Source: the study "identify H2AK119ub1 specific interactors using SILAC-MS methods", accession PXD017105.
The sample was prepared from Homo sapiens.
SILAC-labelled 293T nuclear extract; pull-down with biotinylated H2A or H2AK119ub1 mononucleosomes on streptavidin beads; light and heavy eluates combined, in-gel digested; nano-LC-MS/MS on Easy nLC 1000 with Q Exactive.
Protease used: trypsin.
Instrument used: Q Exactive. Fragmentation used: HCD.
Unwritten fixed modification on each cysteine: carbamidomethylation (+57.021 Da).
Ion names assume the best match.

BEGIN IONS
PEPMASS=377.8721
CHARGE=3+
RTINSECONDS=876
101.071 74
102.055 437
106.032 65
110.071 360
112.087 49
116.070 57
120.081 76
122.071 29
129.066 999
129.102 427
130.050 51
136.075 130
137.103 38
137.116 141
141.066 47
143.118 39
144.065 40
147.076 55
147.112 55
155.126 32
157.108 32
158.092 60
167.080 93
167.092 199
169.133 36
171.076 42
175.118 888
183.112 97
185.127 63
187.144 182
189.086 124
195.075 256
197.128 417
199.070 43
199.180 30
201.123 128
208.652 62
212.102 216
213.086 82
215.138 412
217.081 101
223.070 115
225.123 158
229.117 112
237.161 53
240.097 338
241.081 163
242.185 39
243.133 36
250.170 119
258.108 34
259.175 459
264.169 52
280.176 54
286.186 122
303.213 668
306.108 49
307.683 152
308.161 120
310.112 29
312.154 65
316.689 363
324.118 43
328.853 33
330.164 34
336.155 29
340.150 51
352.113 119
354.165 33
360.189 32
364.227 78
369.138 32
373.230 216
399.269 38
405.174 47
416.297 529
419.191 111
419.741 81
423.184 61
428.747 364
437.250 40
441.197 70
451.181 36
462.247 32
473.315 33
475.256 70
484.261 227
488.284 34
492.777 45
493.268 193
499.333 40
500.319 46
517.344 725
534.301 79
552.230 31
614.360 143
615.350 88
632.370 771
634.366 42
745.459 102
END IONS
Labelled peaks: 175.118 y1; 303.213 y2; 416.297 y3; 208.652 y3²⁺; 517.344 y4; 259.175 y4²⁺; 632.370 y5; 316.689 y5²⁺; 745.459 y6; 373.230 y6²⁺; 258.108 b2; 157.108 y1-H2O; 158.092 y1-NH3; 286.186 y2-NH3; 399.269 y3-NH3; 499.333 y4-H2O; 500.319 y4-NH3; 250.170 y4-H2O²⁺; 614.360 y5-H2O; 615.350 y5-NH3; 307.683 y5-H2O²⁺; 364.227 y6-H2O²⁺; 428.747 y7-H2O²⁺; 492.777 y8-H2O²⁺; 493.268 y8-NH3²⁺; 240.097 b2-H2O; 241.081 b2-NH3; 369.138 b3-H2O; 102.055 a1; 187.144 TL-CO internal; 189.086 DT-CO internal; 197.128 TL-H2O internal; 199.070 DT-H2O internal; 201.123 LD-CO internal; 215.138 TL internal; 217.081 DT internal; 225.123 EL-H2O internal; 229.117 LD internal; 242.185 LK internal; 243.133 EL internal; 312.154 LDT-H2O internal; 330.164 LDT internal; 101.071 immonium Q; 112.087 immonium R-NH3
Match: EQELDTLKR
Match probability: 99%
Modified residues: none; Bonds covered: 7 of 8; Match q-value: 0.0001; Neutral mass: 1130.594 Da; Order not shown by the fragments: E1-Q2